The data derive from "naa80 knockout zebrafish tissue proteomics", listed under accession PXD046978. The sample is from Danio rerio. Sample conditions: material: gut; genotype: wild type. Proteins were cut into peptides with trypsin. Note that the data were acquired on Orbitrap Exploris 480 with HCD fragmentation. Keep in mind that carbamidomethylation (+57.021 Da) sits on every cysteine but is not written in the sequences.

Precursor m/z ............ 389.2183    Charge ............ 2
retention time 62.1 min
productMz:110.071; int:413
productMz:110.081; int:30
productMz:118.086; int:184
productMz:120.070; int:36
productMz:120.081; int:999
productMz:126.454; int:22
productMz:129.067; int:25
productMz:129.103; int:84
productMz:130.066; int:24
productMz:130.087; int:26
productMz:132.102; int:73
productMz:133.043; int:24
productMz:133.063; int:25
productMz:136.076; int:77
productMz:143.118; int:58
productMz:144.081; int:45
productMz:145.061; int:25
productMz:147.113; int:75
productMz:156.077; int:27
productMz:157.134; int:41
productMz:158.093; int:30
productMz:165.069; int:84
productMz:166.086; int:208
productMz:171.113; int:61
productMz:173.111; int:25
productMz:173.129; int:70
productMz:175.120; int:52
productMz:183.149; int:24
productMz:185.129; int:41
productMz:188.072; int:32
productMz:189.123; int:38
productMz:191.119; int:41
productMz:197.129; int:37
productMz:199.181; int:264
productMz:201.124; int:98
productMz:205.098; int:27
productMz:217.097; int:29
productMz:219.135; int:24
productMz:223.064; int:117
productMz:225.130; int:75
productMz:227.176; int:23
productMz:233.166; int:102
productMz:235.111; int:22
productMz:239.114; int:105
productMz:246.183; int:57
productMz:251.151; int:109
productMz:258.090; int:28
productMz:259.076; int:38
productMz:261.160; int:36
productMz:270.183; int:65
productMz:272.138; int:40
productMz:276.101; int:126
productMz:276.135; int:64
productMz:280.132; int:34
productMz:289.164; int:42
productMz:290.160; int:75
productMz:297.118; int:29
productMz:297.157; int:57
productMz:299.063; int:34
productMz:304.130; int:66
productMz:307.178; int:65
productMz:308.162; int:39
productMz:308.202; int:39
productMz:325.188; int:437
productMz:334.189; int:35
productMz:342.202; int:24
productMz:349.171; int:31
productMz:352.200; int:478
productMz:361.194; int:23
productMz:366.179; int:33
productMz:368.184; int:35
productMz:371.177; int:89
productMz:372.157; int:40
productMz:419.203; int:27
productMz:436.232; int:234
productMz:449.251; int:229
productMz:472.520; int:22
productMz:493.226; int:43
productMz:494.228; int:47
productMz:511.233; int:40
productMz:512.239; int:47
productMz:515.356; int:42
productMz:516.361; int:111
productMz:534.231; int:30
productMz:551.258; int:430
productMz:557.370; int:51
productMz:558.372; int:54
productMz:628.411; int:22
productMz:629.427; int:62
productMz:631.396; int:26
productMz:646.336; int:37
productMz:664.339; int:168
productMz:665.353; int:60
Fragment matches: y1 +R = 175.12, y3 +GG = 289.16, y4 +F = 436.23, y5 +D = 551.26, y5^2 = 276.14, y6 +L = 664.34, b2 +LL = 227.18, b3 +D = 342.20, y1-NH3 = 158.09, y3-NH3 = 272.14, y4-NH3 = 419.20, y5-NH3 = 534.23, y6-H2O = 646.34, a2 = 199.18, Imm-F = 120.08
Rank 1: LLDFGGR
Estimated probability: 98%
Modifications: none; Matched intensity: 31%; Precursor neutral mass: 776.422 Da; Order not fixed by the main ion series: none